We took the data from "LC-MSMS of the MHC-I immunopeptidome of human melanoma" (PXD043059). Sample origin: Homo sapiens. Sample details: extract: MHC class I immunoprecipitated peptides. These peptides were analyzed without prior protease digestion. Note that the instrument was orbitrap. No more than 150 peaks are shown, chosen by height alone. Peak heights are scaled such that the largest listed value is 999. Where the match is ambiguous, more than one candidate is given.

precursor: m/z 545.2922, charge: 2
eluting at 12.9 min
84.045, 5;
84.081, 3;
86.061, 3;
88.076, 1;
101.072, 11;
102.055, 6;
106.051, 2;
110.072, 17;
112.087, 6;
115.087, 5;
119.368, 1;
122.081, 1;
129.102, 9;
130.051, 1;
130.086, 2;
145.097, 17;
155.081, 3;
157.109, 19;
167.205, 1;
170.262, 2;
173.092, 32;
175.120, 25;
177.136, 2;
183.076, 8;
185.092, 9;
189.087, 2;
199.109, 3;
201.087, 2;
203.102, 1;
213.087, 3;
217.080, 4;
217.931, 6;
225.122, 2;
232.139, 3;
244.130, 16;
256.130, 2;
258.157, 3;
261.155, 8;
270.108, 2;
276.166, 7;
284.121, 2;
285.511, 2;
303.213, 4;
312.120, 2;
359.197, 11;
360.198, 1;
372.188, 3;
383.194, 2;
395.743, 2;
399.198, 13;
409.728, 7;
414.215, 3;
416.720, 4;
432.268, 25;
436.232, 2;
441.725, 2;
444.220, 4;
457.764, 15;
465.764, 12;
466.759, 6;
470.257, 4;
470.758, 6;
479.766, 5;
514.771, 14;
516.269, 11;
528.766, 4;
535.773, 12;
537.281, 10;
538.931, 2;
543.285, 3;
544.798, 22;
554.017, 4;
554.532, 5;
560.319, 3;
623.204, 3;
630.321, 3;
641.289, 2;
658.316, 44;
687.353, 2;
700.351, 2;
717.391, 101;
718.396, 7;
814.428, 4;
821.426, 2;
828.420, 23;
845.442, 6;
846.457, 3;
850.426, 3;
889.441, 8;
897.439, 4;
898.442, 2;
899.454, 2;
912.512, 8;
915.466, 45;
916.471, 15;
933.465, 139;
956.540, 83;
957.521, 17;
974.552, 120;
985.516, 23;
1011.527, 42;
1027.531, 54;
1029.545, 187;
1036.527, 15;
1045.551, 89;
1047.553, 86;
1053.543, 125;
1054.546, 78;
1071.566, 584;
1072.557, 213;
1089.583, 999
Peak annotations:
prec+: 1089.583
y8+: 974.552
y8-H2O+: 956.540
b8+: 915.466
b6+: 658.316
y3+: 432.268
y1+: 175.120
y1-H2O+: 157.109
y8-NH3+: 957.521
b8+ iso1: 916.471
b7-NH3++: 399.198
y2+: 276.166
imm. R-NH3: 112.087
b4+: 444.220
b2+: 217.080
y2-H2O+: 258.157
b5+: 543.285
a6+: 630.321
a2+: 189.087
b3-H2O+: 270.108
b6-NH3+: 641.289
Peptide candidates:
1. DTARVDRTR (prob. 0.90)
PTMs: none
Chemical formula: C42H76N18O16
Calculated mass: 1088.5687 Da
Precursor error: +1.1 ppm
Explained intensity: 40%
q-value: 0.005
Protein: Solute carrier family 35 member B1 (SLC35B1, P78383)
Taxon: Homo sapiens
Order taken from the database: A3-R4